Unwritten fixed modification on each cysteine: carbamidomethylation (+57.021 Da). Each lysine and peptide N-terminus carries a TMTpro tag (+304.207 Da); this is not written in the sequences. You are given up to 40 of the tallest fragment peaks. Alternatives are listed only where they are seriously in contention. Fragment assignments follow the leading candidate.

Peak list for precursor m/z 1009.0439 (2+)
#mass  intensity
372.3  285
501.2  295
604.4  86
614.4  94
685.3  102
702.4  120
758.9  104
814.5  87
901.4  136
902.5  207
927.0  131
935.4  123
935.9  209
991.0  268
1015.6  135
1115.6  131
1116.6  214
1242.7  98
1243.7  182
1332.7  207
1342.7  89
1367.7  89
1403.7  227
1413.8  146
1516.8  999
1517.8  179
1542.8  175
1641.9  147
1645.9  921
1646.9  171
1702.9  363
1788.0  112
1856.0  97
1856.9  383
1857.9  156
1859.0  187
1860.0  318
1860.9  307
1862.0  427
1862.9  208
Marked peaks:
372.3,y4
501.2,y5
614.4,y6
685.3,y7
814.5,y8
901.4,y9
1115.6,y11
902.5,b6
1015.6,b7
1116.6,b8
1332.7,b10
1403.7,b11
1516.8,b12
1645.9,b13
1702.9,b14
1517.8,b12 isotope
1646.9,b13 isotope
Hits: {"EINAGLLTSEAIEGPAQ": "99%"}
Precursor error: +1.6 ppm
Explained intensity: 53%
Backbone bonds with an ion: 9 of 16
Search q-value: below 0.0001
From protein: DNA-directed RNA polymerase subunit omega (rpoZ, A0A291Q3J2)
Protein positions: 74-90
Measured neutral mass: 2016.073 Da
Stretches of unproven order: E1-L6, P15-Q17

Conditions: In terms of species, the sample is from Streptomyces formicae. Recorded for this sample: material: whole-cell biomass; medium: SFM agar; time: 5 days growth. Cleavage enzyme: trypsin. Which instrument and fragmentation? Orbitrap Eclipse and CID. Fragment tolerance: 0.5 m/z.